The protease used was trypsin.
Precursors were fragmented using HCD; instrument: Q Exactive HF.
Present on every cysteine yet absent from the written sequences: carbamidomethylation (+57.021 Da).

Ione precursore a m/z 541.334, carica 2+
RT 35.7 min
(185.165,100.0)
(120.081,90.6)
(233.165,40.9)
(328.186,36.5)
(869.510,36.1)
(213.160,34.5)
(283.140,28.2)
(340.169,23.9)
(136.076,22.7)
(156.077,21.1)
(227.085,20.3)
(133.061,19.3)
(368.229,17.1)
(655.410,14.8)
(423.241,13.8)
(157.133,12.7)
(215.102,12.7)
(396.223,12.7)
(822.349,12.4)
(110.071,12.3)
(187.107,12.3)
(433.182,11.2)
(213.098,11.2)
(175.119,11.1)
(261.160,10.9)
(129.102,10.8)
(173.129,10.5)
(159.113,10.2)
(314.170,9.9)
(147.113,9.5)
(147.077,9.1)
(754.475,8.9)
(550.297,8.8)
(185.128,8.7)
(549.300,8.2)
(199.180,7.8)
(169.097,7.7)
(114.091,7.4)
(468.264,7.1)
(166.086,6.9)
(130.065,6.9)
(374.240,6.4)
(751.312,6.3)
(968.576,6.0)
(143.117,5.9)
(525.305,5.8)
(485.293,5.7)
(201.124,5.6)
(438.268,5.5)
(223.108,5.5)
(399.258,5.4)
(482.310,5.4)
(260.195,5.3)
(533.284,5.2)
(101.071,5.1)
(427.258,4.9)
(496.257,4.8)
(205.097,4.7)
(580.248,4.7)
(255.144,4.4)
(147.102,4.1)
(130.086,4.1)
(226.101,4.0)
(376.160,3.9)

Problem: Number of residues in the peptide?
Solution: Its length is 10 residues.

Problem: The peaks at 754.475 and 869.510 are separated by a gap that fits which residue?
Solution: The peaks are 115.035 apart, matching aspartate (D) with residue mass 115.027.

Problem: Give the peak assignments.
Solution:
147.113 → y1
260.195 → y2
374.240 → y3
655.410 → y6
754.475 → y7
869.510 → y8
968.576 → y9
213.160 → b2
328.186 → b3
427.258 → b4
129.102 → y1-H2O
130.086 → y1-NH3
525.305 → y5-NH3
185.165 → a2
399.258 → a4
283.140 → internal-PAN
314.170 → internal-VDV
396.223 → internal-IPAN

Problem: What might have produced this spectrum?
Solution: IVDVIPANIK
Confidence: 99%

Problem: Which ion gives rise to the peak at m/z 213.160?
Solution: m/z 213.160 is due to b2, that is, the first 2 residues (IV), charge 1+.

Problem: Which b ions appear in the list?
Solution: b2, b3 and b4.

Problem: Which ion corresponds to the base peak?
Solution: m/z 185.165, ion a2, the first 2 residues (IV), charge 1+, minus CO.